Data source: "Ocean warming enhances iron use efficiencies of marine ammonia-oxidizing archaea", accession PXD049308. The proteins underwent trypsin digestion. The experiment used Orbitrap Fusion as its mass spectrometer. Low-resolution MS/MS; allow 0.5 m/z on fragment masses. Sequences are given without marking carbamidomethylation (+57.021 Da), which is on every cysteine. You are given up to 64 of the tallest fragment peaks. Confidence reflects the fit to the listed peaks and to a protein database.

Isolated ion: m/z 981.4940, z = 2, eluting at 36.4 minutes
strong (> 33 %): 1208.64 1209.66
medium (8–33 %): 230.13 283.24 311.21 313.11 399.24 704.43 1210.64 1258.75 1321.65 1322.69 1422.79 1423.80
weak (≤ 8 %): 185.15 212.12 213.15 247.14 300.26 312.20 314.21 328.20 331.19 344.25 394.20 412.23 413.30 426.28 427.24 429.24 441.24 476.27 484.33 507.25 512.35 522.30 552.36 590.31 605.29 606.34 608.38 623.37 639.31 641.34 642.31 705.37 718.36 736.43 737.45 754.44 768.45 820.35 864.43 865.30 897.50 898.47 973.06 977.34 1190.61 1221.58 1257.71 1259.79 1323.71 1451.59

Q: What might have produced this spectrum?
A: FYTQTLPTLESEYIEK [99%]

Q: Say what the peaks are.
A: 1208.64 is y10, 1209.66 is y10 isotope, 283.24 is a2, 311.21 is b2, 1422.79 is y12, 1321.65 is y11, 641.34 is b5, 623.37 is b5-H2O, 552.36 is y4, 736.43 is b6-H2O, 394.20 is b3-H2O, 412.23 is b3, 897.50 is y7, 768.45 is y6, 512.35 is a4, 754.44 is b6, 642.31 is b5 isotope, 522.30 is b4-H2O, 1190.61 is y10-H2O, 898.47 is y7 isotope

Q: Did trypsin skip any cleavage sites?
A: Zero.

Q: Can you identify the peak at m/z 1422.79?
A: m/z 1422.79 is labelled y12, which refers to the last 12 residues (TLPTLESEYIEK), charge 1+.

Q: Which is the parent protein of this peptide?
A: DSBA oxidoreductase (Nmar_1670, A9A1Q1), residues 86 to 101.

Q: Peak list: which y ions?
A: y4, y6, y7, y10, y11 and y12.